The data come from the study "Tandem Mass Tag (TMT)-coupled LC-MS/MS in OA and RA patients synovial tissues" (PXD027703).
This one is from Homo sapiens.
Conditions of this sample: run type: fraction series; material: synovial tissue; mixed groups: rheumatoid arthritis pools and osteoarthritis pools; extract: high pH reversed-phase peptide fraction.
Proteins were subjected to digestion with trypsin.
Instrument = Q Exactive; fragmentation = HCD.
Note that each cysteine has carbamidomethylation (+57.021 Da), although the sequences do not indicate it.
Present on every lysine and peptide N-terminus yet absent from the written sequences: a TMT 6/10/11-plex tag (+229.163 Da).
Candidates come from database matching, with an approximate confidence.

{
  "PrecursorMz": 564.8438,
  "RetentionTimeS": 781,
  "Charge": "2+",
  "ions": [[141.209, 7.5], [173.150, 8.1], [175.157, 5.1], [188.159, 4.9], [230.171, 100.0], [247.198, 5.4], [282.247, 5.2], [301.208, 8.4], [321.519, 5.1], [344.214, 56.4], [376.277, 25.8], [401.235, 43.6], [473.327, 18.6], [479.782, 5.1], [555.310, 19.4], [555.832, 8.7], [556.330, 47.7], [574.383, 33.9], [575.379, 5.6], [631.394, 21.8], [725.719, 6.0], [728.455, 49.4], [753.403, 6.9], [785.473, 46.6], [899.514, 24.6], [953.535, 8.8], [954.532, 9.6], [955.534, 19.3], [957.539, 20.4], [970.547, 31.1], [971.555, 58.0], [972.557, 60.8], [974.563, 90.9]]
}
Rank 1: NGPGPTK, probability 0.99
PTMs: only the fixed ones | Chemical formula: C44[13C]8H87N11[15N]2O14 | Precursor error: +2.3 ppm | Intensity explained: 53% | Bonds covered: 5 of 6 | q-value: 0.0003 | Taxon: Homo sapiens | Neutral mass: 1127.673 Da
Fragment matches: 376.277 y1; 574.383 y3; 631.394 y4; 728.455 y5; 785.473 y6; 344.214 b1; 401.235 b2; 555.310 b4; 753.403 b6; 555.832 precursor-H2O^2; 556.330 precursor-NH3^2; 230.171 intact tag